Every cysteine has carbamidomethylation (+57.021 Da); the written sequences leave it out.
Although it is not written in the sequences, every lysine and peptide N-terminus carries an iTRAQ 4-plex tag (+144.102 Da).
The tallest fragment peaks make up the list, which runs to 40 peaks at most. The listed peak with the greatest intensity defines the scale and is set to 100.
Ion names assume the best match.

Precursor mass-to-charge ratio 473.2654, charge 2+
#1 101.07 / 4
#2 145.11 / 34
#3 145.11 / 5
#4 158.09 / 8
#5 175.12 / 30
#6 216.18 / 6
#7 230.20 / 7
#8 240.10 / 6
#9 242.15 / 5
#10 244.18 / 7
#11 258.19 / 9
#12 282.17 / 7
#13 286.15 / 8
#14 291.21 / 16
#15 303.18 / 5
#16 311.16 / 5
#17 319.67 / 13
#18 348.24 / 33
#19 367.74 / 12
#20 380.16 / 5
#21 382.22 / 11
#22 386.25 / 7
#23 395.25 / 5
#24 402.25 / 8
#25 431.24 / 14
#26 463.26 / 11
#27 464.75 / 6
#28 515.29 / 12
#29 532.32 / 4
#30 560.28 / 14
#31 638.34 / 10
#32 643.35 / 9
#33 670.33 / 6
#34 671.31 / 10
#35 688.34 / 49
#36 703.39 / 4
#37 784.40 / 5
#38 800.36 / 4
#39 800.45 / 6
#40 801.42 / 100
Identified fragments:
* 175.12 = y1
* 560.28 = y5
* 688.34 = y6
* 258.19 = b1
* 386.25 = b2
* 158.09 = y1-NH3
* 286.15 = y2-H2O
* 670.33 = y6-H2O
* 671.31 = y6-NH3
* 230.20 = a1
* 464.75 = precursor-NH3^2
* 101.07 = imm. Q
* 145.11 = tag ion
Match: LQNAAER 30%; or LQEAANR 30%
The evidence is split between these peptides.
Observed mass: 944.516 Da

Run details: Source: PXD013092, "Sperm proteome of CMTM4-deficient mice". The sample comes from Mus musculus. Sample conditions: material: sperm; itraq mix: Cmtm4 knockout and wild type. enzyme=trypsin. Acquisition was done on Q Exactive.